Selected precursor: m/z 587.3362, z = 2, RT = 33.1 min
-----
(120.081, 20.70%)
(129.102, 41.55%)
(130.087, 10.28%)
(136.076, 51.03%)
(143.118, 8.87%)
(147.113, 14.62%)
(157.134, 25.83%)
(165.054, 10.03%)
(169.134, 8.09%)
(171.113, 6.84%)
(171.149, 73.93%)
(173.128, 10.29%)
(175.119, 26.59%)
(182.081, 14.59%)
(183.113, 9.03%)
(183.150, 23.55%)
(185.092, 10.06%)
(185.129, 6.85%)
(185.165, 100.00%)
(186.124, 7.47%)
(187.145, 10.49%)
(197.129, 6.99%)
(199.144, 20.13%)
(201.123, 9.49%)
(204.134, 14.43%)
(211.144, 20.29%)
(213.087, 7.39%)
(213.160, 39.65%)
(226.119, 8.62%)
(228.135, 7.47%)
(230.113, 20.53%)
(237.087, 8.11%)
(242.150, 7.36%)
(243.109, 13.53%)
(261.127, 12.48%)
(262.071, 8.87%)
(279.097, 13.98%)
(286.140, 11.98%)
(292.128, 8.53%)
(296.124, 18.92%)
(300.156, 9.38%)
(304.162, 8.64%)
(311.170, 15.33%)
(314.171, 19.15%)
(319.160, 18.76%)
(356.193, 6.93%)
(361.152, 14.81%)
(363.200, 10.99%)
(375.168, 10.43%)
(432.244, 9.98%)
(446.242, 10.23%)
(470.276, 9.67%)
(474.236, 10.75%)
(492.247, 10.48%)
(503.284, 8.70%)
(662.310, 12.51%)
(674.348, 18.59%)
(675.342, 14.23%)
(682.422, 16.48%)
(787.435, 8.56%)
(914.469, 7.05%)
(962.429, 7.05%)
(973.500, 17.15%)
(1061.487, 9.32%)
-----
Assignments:
- 182.081: y(1)
- 296.124: y(2)
- 492.247: y(4)
- 213.160: b(2)
- 682.422: b(6)
- 279.097: y(2)-NH3
- 474.236: y(4)-H2O
- 185.165: a(2)
- 311.170: internal NPV
- 470.276: internal LNKN
- 136.076: imm Y
Possible peptides:
1. LVLNKNPVNY 70%

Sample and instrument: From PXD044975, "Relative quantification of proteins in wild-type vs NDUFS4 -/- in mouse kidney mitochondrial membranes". The sample was obtained from Mus musculus. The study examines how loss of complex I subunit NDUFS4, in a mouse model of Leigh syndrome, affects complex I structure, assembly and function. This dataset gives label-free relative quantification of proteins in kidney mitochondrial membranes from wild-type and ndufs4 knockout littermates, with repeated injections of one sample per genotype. The sample: material: kidney mitochondrial membranes; genotype: wild type; health: healthy; time: age 4-5 weeks. Digestion protease: trypsin. Note that the data were acquired on Q Exactive HF with HCD fragmentation.